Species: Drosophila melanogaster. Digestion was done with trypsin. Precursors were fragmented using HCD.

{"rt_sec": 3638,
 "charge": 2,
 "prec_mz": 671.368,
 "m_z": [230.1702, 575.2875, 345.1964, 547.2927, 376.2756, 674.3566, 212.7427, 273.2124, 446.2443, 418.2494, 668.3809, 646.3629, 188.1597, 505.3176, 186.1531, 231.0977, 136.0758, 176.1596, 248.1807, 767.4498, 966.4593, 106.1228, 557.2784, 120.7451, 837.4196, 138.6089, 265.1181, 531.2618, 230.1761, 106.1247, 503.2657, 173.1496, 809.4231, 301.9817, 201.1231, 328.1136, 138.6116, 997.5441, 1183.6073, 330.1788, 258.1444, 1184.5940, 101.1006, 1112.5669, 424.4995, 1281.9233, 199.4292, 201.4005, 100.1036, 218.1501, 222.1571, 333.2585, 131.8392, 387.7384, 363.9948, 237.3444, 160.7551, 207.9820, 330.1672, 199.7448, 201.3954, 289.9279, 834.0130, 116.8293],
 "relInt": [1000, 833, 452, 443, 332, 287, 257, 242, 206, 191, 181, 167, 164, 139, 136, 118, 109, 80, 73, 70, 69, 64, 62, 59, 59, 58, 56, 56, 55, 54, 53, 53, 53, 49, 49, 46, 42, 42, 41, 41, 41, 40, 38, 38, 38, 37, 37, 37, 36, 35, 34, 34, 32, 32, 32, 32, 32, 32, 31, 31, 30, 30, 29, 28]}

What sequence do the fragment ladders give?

For the precursor at m/z 671.368 in charge state 2+, the neutral mass is 1340.721 Da.

y ions in order from the C-terminus, measured from water plus a proton (19.018):
y1 376.2756: +357.2578 = K(+229.16)
y2 505.3176: +129.0420 = E
y3 668.3809: +163.0633 = Y
y4 767.4498: +99.0689 = V
y6 997.5441: +230.0943 = a gap that may be E + T, or M + V (this step gives no order)
The whole peptide (MH+) lies 344.18 above the last y ion, matching D with the terminal +229.16

Starting from a proton (1.007), the b series reads from the N-terminus:
b1 345.1964: +344.1891 = D with the terminal +229.16
b2 446.2443: +101.0479 = T
b3 575.2875: +129.0432 = E
b4 674.3566: +99.0691 = V
b5 837.4196: +163.0630 = Y
b6 966.4593: +129.0397 = E
How far from the last b ion to MH+ minus water? 357.26 = K(+229.16)

The matched peptide reads (+229.16)-DTEVYEK(+229.16) and has a calculated mass of 1340.723 Da.

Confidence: firm, 99%
Ion assignments: {"imm Y": 136.08, "tag ion": 230.17, "internal TE": 231.10, "internal TEV": 330.17, "b1": 345.20, "y1": 376.28, "a2": 418.25, "b2": 446.24, "y2": 505.32, "a3": 547.29, "b3-H2O": 557.28, "b3": 575.29, "a4": 646.36, "y3": 668.38, "b4": 674.36, "y4": 767.45, "a5": 809.42, "b5": 837.42, "b6": 966.46, "y6": 997.54}